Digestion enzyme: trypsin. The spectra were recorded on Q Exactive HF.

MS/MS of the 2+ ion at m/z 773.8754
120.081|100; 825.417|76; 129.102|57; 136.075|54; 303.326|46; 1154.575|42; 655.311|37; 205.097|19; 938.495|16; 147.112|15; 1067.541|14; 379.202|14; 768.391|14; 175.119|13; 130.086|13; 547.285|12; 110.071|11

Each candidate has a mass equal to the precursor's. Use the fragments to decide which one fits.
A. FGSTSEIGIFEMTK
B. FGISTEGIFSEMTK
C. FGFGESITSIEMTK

A: FGSTSEIGIFEMTK. The number of matched b and y ions is 9 for A, 3 for B and 3 for C.

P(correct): 0.99
Annotation: 120.081 is Imm-F | 129.102 is y1-H2O | 130.086 is y1-NH3 | 147.112 is y1 | 205.097 is b2 | 379.202 is y3 | 655.311 is y5 | 768.391 is y6 | 825.417 is y7 | 938.495 is y8 | 1067.541 is y9 | 1154.575 is y10